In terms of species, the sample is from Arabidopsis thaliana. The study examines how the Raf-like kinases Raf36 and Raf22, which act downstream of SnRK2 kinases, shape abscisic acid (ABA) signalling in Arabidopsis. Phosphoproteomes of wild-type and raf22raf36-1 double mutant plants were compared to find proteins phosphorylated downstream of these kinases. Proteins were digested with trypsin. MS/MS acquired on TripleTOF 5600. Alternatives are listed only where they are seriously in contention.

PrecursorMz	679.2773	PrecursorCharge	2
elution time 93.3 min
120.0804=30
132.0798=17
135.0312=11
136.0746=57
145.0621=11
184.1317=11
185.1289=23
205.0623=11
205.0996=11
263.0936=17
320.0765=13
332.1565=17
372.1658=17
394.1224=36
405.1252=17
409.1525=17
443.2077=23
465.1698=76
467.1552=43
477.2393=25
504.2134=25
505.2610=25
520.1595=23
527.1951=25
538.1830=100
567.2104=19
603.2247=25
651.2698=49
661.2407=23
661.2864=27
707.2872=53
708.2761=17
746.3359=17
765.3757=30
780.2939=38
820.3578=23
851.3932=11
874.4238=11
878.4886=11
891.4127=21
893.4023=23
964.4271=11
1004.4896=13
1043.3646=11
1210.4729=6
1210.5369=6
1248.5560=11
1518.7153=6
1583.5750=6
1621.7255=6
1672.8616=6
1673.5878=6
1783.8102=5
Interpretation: DDYALELAM(ox)GDE (secure, 99%)
Modified residues: oxidation on M9 | Molecular formula: C56H84N12O25S | Calculated mass: 1356.5391 Da | Backbone bonds with an ion: 7 of 11 | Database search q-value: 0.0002 | Taxon: Arabidopsis thaliana | Order not shown by the fragments: D1-Y3, M9-D11
Ions assigned:
y_5+: 538.18
y_6+: 651.27
y_7+: 780.29
y_8+: 893.40
y_9+: 964.43
b_3+: 394.12
b_4+: 465.17
b_6+: 707.29
b_7+: 820.36
b_8+: 891.41
b_11+: 1210.47
internal-AL: 185.13
internal-M(ox)G: 205.06
imm(Y): 136.07